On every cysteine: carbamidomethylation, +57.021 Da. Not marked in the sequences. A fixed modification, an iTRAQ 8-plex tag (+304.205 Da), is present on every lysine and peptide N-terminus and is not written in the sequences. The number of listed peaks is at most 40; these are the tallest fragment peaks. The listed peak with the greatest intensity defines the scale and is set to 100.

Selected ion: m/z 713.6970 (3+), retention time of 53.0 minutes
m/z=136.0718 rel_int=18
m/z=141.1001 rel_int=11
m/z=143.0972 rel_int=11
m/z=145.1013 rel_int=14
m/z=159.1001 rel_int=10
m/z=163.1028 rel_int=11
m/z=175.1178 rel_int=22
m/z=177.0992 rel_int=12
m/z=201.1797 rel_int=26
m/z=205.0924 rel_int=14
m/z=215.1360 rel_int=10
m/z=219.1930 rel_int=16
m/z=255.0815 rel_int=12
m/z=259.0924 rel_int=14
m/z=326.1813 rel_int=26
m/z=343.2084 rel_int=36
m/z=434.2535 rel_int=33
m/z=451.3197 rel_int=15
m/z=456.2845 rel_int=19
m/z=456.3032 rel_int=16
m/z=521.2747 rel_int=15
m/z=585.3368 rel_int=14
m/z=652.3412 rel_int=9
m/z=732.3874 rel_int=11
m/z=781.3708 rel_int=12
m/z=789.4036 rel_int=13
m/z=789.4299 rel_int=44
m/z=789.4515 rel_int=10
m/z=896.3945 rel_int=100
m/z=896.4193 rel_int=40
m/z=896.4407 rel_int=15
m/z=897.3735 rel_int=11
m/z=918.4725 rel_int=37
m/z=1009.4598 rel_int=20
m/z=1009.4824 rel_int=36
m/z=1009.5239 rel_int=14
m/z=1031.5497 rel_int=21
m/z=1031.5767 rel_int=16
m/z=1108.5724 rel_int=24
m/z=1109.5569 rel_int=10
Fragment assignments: 175.1178 [y1 +R], 343.2084 [y3 +PA], 456.2845 [y4 +I], 585.3368 [y5 +E], 789.4299 [y7 +GF], 918.4725 [y8 +E], 1031.5497 [y9 +L], 434.2535 [b1 +E], 781.3708 [b4 +SME], 896.3945 [b5 +D], 1009.4824 [b6 +I], 326.1813 [y3-NH3]
Candidates, best first: {"ESMEDIVLEGFEIPAR": "99%"}
Matched intensity: 49%; Backbone bonds with an ion: 11 of 15; Measured neutral mass: 2138.069 Da; Order not shown by the fragments: S2-E4, G10-F11, P14-A15

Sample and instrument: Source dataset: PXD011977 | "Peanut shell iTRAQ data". Derived from Arachis hypogaea. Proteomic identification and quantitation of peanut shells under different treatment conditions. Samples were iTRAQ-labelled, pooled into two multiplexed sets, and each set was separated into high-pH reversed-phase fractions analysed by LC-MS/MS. The proteins had been digested by trypsin. Data were collected on TripleTOF 5600.